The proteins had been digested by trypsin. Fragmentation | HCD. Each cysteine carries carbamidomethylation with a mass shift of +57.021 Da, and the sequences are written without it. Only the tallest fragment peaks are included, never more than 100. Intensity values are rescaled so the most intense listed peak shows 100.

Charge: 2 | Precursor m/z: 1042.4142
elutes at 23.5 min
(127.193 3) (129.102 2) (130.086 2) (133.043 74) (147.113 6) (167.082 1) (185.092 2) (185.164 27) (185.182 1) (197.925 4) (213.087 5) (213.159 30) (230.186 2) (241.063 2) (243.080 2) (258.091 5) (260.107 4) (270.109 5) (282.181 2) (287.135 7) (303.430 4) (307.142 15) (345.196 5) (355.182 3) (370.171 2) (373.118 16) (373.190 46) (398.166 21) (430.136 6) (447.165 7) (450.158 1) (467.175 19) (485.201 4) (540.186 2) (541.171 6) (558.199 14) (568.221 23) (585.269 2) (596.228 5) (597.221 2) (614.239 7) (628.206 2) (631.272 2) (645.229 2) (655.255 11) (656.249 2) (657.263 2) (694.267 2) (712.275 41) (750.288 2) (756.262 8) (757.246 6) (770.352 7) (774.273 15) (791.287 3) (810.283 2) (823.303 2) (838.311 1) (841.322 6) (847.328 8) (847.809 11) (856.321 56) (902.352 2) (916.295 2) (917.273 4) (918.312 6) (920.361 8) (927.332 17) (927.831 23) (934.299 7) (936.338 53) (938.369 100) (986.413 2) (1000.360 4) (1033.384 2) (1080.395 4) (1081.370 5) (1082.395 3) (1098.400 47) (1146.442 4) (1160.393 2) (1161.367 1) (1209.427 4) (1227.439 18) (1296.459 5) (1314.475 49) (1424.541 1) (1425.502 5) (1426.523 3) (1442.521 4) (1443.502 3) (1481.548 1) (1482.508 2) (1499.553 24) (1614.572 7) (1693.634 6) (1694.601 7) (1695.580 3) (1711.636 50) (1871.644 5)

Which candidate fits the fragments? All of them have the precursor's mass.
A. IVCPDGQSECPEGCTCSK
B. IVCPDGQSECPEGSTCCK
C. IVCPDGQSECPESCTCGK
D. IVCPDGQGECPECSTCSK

Pick B, IVCPDGQSECPEGSTCCK. Matched fragment ions of the b and y series: 22 for A, 25 for B, 21 for C and 14 for D.

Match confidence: firm
Peak identities: 129.10: y1-H2O, 130.09: y1-NH3, 133.04: immonium C(cam), 147.11: y1, 185.09: int(PD-CO), 185.16: a2, 213.09: int(PD), 213.16: b2, 258.09: int(CP), 260.11: int(VC), 270.11: int(PDG), 307.14: y2, 345.20: a3, 355.18: b3-H2O, 373.12: int(CPD), 373.19: b3, 398.17: int(PDGQ), 430.14: int(CPDG), 467.18: y3, 485.20: int(PDGQS), 568.22: y4, 585.27: b5, 614.24: int(PDGQSE), 655.26: y5, 694.27: y6-H2O, 712.28: y6, 750.29: y13++, 770.35: b7, 823.30: y7-H2O, 841.32: y7, 847.33: y15-H2O++, 847.81: y15-NH3++, 856.32: y15++, 920.36: y8-H2O, 927.33: y16-H2O++, 927.83: y16-NH3++, 936.34: y16++, 938.37: y8, 986.41: b9, 1080.40: y9-H2O, 1081.37: y9-NH3, 1098.40: y9, 1146.44: b10, 1209.43: y10-H2O, 1227.44: y10, 1296.46: y11-H2O, 1314.48: y11, 1424.54: y12-H2O, 1425.50: y12-NH3, 1442.52: y12, 1481.55: y13-H2O, 1482.51: y13-NH3, 1499.55: y13, 1614.57: y14, 1693.63: y15-H2O, 1694.60: y15-NH3, 1711.64: y15, 1871.64: y16